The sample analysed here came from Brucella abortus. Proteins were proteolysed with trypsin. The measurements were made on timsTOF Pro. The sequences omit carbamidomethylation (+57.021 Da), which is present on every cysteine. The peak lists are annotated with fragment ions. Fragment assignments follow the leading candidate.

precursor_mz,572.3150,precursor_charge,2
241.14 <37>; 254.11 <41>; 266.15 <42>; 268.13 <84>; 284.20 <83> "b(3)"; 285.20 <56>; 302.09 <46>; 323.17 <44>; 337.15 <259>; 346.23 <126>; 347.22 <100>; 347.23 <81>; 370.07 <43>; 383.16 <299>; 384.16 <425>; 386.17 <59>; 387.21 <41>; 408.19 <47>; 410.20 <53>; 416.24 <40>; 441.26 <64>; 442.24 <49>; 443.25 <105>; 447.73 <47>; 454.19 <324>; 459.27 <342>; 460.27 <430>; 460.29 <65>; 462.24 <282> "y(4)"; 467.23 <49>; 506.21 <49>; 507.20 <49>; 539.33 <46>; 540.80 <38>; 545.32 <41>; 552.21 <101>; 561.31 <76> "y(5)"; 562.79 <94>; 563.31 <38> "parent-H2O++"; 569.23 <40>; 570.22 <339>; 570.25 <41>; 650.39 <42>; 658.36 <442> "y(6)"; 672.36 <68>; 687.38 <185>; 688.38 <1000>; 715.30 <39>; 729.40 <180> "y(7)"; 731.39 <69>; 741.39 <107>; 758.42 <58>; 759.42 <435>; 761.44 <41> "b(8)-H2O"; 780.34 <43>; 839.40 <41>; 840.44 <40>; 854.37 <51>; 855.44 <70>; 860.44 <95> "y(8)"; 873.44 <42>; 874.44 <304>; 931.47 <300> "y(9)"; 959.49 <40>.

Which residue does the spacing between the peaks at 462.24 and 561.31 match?
For a gap of 99.07, the match is valine (V), with residue mass 99.07.

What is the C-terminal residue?
Lysine, symbol K.

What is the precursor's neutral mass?
1142.615 Da, the result of (m/z minus 1.00728) times 2.

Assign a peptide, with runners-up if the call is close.
LVAMAPVPMSK
How sure: 0.99
Lower-ranked matches: none in contention

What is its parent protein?
Aminotransferase, class III (BruAb1_0186, Q57FI7), residues 101 to 111.

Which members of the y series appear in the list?
y4, y5, y6, y7, y8 and y9.